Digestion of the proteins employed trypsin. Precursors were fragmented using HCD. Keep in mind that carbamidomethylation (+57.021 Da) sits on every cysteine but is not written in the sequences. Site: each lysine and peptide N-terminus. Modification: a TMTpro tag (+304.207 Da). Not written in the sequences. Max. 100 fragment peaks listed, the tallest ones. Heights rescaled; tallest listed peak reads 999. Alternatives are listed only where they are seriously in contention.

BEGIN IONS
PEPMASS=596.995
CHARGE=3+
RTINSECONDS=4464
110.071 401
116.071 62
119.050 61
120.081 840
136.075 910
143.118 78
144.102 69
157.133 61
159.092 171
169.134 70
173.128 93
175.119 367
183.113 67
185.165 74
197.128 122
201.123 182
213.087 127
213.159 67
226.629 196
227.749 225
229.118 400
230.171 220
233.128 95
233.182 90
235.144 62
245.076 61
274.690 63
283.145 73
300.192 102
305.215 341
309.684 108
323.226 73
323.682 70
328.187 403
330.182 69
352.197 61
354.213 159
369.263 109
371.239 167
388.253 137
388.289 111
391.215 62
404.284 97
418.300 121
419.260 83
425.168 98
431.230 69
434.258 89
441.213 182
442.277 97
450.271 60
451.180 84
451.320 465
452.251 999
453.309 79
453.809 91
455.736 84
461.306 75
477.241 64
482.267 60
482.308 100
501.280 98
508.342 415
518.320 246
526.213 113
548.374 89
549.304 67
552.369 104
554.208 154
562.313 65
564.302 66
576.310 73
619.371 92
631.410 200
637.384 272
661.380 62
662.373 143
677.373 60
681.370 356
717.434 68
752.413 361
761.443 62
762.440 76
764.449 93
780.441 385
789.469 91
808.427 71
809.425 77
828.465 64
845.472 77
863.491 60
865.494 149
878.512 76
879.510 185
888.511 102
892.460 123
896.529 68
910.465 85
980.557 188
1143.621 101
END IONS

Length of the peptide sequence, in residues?
12 residues in total.

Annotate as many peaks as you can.
- y1 +R, 175.119
- y3 +PV, 371.239
- y5 +YF, 681.370
- y6 +V, 780.441
- y7 +V, 879.510
- y8 +T, 980.557
- y9 +Y, 1143.621
- b1 +M[Oxidation], 452.251
- b2 +P, 549.304
- b4 +PY, 809.425
- b5 +T, 910.465
- y3-NH3, 354.213
- y4-NH3, 501.280
- y8-NH3^2, 482.267
- b5-H2O, 892.460
- internal-TVV, 300.192
- F immonium, 120.081
- Y immonium, 136.075
- intact tag, 305.215

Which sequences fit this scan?
M[Oxidation]PPYTVVYFPVR (0.99)

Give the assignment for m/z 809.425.
m/z 809.425 is b4: the first 4 residues (MPPY), charge 1+.

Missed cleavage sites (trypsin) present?
No, none.

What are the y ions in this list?
y1, y3, y5, y6, y7, y8 and y9.